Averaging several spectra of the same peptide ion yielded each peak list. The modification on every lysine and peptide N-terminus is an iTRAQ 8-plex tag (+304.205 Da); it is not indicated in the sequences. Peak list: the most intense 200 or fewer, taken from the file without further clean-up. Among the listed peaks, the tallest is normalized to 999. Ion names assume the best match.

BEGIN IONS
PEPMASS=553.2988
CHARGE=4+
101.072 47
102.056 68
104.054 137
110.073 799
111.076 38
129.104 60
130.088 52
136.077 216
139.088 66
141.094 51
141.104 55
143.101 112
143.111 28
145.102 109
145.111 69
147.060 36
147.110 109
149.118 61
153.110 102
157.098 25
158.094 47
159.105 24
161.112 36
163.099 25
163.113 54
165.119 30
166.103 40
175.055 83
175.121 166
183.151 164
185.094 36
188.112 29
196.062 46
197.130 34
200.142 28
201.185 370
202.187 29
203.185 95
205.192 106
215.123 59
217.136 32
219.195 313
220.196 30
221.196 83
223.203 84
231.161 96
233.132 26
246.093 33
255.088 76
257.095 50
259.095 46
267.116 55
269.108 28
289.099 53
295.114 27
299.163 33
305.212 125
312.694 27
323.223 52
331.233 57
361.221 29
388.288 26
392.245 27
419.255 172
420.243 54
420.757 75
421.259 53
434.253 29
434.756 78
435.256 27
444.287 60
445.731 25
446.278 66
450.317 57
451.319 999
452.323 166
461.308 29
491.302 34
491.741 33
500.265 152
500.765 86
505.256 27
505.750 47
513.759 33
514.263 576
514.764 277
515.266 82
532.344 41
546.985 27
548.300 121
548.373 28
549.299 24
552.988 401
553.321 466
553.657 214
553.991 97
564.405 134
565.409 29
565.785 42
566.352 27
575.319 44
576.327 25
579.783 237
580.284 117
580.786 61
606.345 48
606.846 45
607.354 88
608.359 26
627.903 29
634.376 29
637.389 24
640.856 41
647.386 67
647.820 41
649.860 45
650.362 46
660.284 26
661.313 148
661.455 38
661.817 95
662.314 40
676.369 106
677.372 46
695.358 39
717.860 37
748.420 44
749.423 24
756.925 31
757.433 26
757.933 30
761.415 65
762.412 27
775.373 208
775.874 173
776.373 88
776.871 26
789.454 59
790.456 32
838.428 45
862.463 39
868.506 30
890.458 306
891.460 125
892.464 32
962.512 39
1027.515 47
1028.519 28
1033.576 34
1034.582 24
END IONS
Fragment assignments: 102.056 [immonium E], 104.054 [immonium M], 110.073 [immonium H], 111.076 [immonium H isotope], 136.077 [immonium Y], 267.116 [internal MY-CO], 269.108 [internal HM], 295.114 [internal MY], 305.212 [whole tag], 331.233 [y3++], 419.255 [b1], 451.319 [y1], 452.323 [y1 isotope], 505.256 [b6-H2O++], 505.750 [b6-NH3++], 514.263 [b6++], 514.764 [b6++ isotope], 515.266 [b6++ 2nd isotope], 532.344 [b2], 564.405 [y2], 565.409 [y2 isotope], 579.783 [b7++], 580.284 [b7++ isotope], 580.786 [b7++ 2nd isotope], 661.313 [b8++], 661.455 [y3], 661.817 [b8++ isotope], 662.314 [b8++ 2nd isotope], 717.860 [b9++], 761.415 [b4], 762.412 [b4 isotope], 775.373 [b10++], 775.874 [b10++ isotope], 776.373 [b10++ 2nd isotope], 776.871 [b10++ 3rd isotope], 862.463 [a5], 890.458 [b5], 891.460 [b5 isotope], 892.464 [b5 2nd isotope], 1027.515 [b6], 1028.519 [b6 isotope]
Possible sequences:
1. NIDNEHMYLDPIK | near certain, 99%
Mods: only the fixed ones; Elemental formula: C84[13C]14H156N24[15N]2O29S; Intensity explained: 46%; Taxon: Escherichia coli; Order not shown by the fragments: D3-N4

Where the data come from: Sample source (organism): Escherichia coli. Which fragmentation method? HCD.